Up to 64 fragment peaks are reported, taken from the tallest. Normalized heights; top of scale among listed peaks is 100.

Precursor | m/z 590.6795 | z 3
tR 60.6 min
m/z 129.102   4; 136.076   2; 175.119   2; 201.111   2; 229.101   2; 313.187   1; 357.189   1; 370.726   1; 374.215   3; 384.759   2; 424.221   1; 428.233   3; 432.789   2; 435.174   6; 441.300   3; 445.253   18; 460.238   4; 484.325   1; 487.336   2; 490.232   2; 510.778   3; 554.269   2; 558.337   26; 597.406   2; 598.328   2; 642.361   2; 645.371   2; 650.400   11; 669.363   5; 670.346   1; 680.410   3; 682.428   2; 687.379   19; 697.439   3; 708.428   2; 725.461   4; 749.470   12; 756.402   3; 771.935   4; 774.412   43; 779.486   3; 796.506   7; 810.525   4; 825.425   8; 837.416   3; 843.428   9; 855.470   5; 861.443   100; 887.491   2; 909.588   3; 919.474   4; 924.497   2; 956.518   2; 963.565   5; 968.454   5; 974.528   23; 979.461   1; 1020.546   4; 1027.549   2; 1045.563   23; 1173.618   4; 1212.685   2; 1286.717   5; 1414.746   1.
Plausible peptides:
- VKKQLQALSSELAQAR [99%]
Modified residues: none | Formula: C76H136N24O24 | Mass error: +0.4 ppm | Share of listed intensity explained: 71% | Bond coverage: 12 of 15 | Source protein: Radixin (Rdx, P26043) | Taxon: Mus musculus | Neutral mass: 1769.017 Da | Order taken from the database: V1-K2, K3-Q4, Q14-A15
Annotated peaks:
m/z 129.102   4 (none); 136.076   2 (none); 175.119   2 (y1); 201.111   2 (none); 229.101   2 (none); 313.187   1 (int LQA); 357.189   1 (y3-NH3); 370.726   1 (none); 374.215   3 (y3); 384.759   2 (none); 424.221   1 (none); 428.233   3 (none); 432.789   2 (none); 435.174   6 (none); 441.300   3 (none); 445.253   18 (y4); 460.238   4 (none); 484.325   1 (b4); 487.336   2 (none); 490.232   2 (none); 510.778   3 (none); 554.269   2 (none); 558.337   26 (y5); 597.406   2 (b5); 598.328   2 (none); 642.361   2 (none); 645.371   2 (none); 650.400   11 (none); 669.363   5 (y6-H2O); 670.346   1 (y6-NH3); 680.410   3 (none); 682.428   2 (none); 687.379   19 (y6); 697.439   3 (none); 708.428   2 (none); 725.461   4 (b6); 749.470   12 (none); 756.402   3 (y7-H2O); 771.935   4 (y14++); 774.412   43 (y7); 779.486   3 (b7-NH3); 796.506   7 (b7); 810.525   4 (none); 825.425   8 (none); 837.416   3 (none); 843.428   9 (y8-H2O); 855.470   5 (none); 861.443   100 (y8); 887.491   2 (none); 909.588   3 (b8); 919.474   4 (none); 924.497   2 (none); 956.518   2 (y9-H2O); 963.565   5 (none); 968.454   5 (none); 974.528   23 (y9); 979.461   1 (none); 1020.546   4 (none); 1027.549   2 (y10-H2O); 1045.563   23 (y10); 1173.618   4 (y11); 1212.685   2 (none); 1286.717   5 (y12); 1414.746   1 (none).

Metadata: Sample organism: Mus musculus. The sample: strain: CBB6F1; material: mandible (dentary); genotype: wild type; treatment: post-mortem at 21 °C; time: 24 h post-mortem. Enzyme: trypsin. The instrument used was Q Exactive.